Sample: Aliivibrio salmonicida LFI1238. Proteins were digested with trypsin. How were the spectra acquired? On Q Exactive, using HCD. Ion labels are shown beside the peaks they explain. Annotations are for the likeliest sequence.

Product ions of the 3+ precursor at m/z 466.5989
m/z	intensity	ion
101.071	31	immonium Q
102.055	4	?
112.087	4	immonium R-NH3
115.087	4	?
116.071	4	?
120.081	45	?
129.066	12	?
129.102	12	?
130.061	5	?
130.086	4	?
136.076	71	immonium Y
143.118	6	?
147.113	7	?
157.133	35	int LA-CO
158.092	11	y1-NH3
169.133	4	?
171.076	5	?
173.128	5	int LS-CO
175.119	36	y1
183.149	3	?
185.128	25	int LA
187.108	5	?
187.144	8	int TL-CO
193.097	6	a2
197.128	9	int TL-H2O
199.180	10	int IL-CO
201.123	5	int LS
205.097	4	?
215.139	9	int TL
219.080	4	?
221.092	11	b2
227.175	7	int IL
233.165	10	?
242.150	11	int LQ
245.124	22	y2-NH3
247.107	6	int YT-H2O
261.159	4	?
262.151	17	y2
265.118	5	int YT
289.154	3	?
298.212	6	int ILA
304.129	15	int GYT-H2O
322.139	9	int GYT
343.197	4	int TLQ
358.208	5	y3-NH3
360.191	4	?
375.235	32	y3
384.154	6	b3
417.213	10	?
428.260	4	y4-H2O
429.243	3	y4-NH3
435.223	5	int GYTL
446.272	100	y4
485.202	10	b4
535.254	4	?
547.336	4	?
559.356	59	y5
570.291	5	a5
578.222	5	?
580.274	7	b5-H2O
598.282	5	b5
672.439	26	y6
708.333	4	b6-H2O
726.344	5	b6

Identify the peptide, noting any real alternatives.
* YGYTLQILALSR (near certain, 99%)

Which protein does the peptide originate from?
Lipoprotein, may be involved in cell division (VSAL_II0640, B6ERR0), residues 95 to 106.

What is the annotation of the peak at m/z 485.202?
m/z 485.202 is b4: the first 4 residues (YGYT), charge 1+.